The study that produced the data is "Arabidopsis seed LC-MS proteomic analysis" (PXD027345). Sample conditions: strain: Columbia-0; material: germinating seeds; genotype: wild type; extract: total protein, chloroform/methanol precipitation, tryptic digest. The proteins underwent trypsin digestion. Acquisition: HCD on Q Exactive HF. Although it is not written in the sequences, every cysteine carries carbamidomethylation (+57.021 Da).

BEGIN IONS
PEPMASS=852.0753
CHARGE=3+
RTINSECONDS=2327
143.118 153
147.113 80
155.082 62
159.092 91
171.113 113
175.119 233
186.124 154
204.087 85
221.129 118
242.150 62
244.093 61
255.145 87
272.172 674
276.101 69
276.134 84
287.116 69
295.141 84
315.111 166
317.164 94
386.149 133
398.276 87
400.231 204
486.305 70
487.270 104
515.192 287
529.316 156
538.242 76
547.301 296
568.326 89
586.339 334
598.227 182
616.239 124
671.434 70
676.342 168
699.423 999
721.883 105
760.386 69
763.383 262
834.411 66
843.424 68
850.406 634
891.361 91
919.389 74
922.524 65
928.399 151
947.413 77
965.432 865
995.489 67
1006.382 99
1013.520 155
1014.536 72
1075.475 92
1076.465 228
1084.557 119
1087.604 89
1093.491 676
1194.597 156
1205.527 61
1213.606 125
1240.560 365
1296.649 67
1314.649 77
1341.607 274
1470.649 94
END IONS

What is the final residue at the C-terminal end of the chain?
Arginine, i.e. R.

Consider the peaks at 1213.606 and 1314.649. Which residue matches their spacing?
Peak-to-peak difference 101.043; matches threonine (T), residue mass 101.048.

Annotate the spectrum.
175.119 (y1 +R), 272.172 (y2 +P), 400.231 (y3 +Q), 547.301 (y4 +F), 676.342 (y5 +E), 850.406 (y7 +SS), 965.432 (y8 +D), 1093.491 (y9 +Q), 1240.560 (y10 +F), 1341.607 (y11 +T), 1470.649 (y12 +E), 928.399 (y16²⁺), 171.113 (b2 +GL), 487.270 (b5 +MGK), 586.339 (b6 +V), 699.423 (b7 +I), 1013.520 (b10 +PGC), 1084.557 (b11 +A), 1213.606 (b12 +E), 1314.649 (b13 +T), 255.145 (y2-NH3), 1075.475 (y9-H2O), 1076.465 (y9-NH3), 538.242 (y9-H2O²⁺), 919.389 (y16-H2O²⁺), 568.326 (b6-H2O), 1296.649 (b13-H2O), 143.118 (a2), 155.082 (int. PG), 186.124 (int. GK), 244.093 (int. QD), 276.134 (int. FQ), 315.111 (int. PGC), 317.164 (int. MGK), 386.149 (int. PGCA), 398.276 (int. GKVI), 515.192 (int. PGCAE), 616.239 (int. PGCAET)

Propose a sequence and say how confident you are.
1) GLMGKVIPGCAETFQDSSEFQPR (confident, 99%)

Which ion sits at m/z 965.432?
At m/z 965.432: y8, corresponding to the last 8 residues (DSSEFQPR), charge 1+.

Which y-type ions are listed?
y1, y2, y3, y4, y5, y7, y8, y9, y10, y11, y12 and y16.

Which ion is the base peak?
The ion b7 gives the peak at m/z 699.423; it corresponds to the first 7 residues (GLMGKVI), charge 1+.